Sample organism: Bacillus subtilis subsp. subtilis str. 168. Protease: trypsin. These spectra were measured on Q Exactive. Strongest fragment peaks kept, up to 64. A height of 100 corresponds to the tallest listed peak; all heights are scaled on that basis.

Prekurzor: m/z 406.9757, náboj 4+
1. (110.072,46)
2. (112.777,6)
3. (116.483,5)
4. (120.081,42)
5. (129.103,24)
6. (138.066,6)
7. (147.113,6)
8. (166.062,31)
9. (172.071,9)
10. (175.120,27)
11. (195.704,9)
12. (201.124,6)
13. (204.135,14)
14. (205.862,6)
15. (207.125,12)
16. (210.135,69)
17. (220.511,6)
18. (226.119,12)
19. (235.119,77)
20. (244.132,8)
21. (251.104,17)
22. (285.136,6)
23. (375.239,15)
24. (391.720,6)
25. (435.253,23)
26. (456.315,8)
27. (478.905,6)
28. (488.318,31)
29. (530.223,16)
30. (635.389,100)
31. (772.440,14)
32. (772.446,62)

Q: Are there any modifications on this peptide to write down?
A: No, there is none to report.

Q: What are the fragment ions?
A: 175.120 = y1 +R; 375.239 = y3 +TV; 488.318 = y4 +I; 635.389 = y5 +F; 772.446 = y6 +H; 435.253 = y7++ +P; 244.132 = b2 +DK; 530.223 = b5 +NGD; 226.119 = b2-H2O; 172.071 = int(NG); 201.124 = int(TV); 207.125 = int(PH-CO); 235.119 = int(PH); 285.136 = int(HF); 110.072 = immonium H; 120.081 = immonium F

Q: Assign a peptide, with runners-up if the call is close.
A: DKNGDLLPHFITVR
Reliability: 0.99
Other contenders: -

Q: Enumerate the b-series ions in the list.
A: b2 and b5.

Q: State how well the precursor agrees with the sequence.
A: The error is +0.2 ppm relative to the theoretical m/z of 406.9756.

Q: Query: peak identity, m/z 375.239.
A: The signal at m/z 375.239 corresponds to y3, namely the last 3 residues (TVR), charge 1+.